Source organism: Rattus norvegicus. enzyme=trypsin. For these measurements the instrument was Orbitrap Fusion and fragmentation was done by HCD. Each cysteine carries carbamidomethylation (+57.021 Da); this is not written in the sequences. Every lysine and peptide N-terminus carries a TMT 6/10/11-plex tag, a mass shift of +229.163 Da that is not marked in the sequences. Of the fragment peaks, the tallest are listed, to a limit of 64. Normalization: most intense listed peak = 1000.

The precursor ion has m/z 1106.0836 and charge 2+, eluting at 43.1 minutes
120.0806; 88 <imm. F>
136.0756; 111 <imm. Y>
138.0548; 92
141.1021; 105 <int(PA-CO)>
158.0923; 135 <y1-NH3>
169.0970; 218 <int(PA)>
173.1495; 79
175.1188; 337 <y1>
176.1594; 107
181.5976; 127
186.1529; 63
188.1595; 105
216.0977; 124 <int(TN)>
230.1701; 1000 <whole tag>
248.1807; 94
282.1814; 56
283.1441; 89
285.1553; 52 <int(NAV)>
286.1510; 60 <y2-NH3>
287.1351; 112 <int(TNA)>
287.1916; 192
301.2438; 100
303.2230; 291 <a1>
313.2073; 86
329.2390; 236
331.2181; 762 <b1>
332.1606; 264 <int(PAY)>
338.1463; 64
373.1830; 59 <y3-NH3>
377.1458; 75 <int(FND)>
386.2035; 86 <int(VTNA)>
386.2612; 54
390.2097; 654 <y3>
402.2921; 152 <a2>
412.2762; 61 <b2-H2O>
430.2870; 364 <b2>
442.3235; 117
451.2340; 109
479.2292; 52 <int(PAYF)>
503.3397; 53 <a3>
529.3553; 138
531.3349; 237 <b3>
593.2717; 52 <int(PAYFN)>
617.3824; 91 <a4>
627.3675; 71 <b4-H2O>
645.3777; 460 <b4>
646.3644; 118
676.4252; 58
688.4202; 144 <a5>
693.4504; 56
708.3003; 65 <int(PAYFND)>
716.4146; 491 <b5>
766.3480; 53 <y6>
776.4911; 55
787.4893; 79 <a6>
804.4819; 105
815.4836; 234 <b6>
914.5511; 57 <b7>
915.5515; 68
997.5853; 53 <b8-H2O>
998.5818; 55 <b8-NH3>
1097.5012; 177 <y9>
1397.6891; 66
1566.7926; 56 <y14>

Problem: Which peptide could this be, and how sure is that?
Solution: TVTNAVVTVPAYFNDSQR
Conf.: near certain